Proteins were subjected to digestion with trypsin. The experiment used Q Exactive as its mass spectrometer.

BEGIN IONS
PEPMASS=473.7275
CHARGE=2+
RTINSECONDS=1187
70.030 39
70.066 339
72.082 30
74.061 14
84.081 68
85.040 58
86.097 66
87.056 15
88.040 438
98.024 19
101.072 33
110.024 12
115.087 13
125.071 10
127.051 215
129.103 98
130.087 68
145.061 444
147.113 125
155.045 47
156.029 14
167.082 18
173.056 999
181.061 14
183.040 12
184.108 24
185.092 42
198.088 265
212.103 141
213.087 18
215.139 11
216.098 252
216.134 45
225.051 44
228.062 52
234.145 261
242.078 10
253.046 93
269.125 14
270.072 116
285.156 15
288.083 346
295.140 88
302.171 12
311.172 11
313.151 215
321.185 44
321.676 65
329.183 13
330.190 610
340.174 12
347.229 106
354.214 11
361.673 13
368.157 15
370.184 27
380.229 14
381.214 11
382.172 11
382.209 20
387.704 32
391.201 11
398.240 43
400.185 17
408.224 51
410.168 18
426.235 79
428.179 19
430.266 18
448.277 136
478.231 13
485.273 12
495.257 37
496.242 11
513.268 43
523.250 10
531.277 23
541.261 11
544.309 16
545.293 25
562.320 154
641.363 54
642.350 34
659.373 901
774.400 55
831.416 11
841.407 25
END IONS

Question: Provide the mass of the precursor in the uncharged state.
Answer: Applying (m/z − 1.00728) × 2 yields 945.440 Da.

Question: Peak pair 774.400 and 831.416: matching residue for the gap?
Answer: With a residue mass of 57.021, glycine (G) matches the gap of 57.016.

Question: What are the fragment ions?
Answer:
m/z 147.113: y1
m/z 234.145: y2
m/z 347.229: y3
m/z 448.277: y4
m/z 562.320: y5
m/z 659.373: y6
m/z 330.190: y6^2
m/z 774.400: y7
m/z 387.704: y7^2
m/z 831.416: y8
m/z 173.056: b2
m/z 288.083: b3
m/z 129.103: y1-H2O
m/z 130.087: y1-NH3
m/z 216.134: y2-H2O
m/z 430.266: y4-H2O
m/z 544.309: y5-H2O
m/z 545.293: y5-NH3
m/z 641.363: y6-H2O
m/z 642.350: y6-NH3
m/z 321.185: y6-H2O^2
m/z 321.676: y6-NH3^2
m/z 155.045: b2-H2O
m/z 270.072: b3-H2O
m/z 88.040: a1
m/z 145.061: a2
m/z 184.108: int PN-CO
m/z 185.092: int DP-CO
m/z 198.088: int NT-H2O
m/z 212.103: int PN
m/z 213.087: int DP
m/z 215.139: int TL
m/z 216.098: int NT
m/z 295.140: int PNT-H2O
m/z 302.171: int TLS
m/z 311.172: int NTL-H2O
m/z 313.151: int PNT
m/z 329.183: int NTL
m/z 426.235: int PNTL
m/z 428.179: int DPNT
m/z 513.268: int PNTLS
m/z 70.066: imm(P)
m/z 74.061: imm(T)
m/z 84.081: imm(K-NH3)
m/z 86.097: imm(L/I)
m/z 87.056: imm(N)

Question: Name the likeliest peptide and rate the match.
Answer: DGDPNTLSK (99%)

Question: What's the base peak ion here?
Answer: The peak at m/z 173.056 belongs to b2, i.e. the first 2 residues (DG), charge 1+.

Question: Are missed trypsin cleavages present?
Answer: No site was missed.

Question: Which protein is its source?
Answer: EF-hand domain-containing protein (A0A671W847), residues 22 to 30.